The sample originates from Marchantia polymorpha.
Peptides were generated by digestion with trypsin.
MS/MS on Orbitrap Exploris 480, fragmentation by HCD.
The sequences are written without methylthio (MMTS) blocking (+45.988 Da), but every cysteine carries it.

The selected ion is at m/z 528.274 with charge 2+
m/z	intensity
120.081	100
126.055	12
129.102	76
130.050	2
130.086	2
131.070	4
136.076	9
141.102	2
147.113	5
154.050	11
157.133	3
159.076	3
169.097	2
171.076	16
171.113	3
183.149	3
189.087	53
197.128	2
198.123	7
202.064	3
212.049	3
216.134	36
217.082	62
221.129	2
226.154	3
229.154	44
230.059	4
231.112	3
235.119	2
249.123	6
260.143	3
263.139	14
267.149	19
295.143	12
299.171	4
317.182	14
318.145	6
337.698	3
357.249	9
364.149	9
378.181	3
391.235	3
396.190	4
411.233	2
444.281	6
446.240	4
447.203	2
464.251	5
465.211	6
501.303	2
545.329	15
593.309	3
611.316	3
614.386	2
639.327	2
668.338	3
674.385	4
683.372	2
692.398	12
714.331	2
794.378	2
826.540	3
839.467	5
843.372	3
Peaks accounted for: 229.15 is y2 +PL | 357.25 is y3 +K | 444.28 is y4 +S | 545.33 is y5 +T | 692.40 is y6 +F | 839.47 is y7 +F | 217.08 is b2 +SE | 364.15 is b3 +F | 674.39 is y6-H2O | 337.70 is y6-H2O 2+ | 411.23 is y7-H2O 2+ | 189.09 is a2 | 198.12 is SK-H2O internal | 216.13 is SK internal | 221.13 is FT-CO internal | 226.15 is KP internal | 231.11 is FT-H2O internal | 249.12 is FT internal | 267.15 is FF-CO internal | 295.14 is FF internal | 299.17 is TSK-H2O internal | 317.18 is TSK internal | 378.18 is FFT-H2O internal | 396.19 is FFT internal | 464.25 is FTSK internal | 120.08 is immonium F
Rank 1: SEFFTSKPL (99%)
Formula: C50H74N10O15 | Calculated monoisotopic mass: 1054.5335 Da | Share of listed intensity explained: 65% | Bond coverage: 6 of 8 | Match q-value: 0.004 | Residues whose order the peaks leave open: S1-E2, P8-L9